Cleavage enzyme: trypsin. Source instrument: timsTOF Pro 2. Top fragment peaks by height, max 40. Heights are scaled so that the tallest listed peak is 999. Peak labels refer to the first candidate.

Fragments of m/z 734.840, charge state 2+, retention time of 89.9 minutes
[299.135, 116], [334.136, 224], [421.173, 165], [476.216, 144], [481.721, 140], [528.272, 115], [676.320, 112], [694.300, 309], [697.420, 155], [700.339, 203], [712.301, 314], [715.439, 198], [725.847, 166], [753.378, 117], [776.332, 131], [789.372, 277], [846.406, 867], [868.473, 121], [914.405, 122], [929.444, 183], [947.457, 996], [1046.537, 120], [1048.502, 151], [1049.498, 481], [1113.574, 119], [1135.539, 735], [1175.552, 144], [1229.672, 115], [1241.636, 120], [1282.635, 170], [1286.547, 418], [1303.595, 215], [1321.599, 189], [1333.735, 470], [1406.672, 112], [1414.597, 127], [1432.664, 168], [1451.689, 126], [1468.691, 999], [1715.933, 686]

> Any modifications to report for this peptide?
Nope.

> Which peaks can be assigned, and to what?
* 528.272 = y4
* 846.406 = y7
* 947.457 = y8
* 1048.502 = y9
* 1135.539 = y10
* 1321.599 = y12
* 334.136 = b3
* 421.173 = b4
* 929.444 = y8-18
* 1303.595 = y12-18
* 725.847 = prec-18^2+

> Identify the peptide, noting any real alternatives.
FGESTTGFNFSFK, 99%

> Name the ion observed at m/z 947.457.
The signal at m/z 947.457 is annotated y8: the last 8 residues (TGFNFSFK), charge 1+.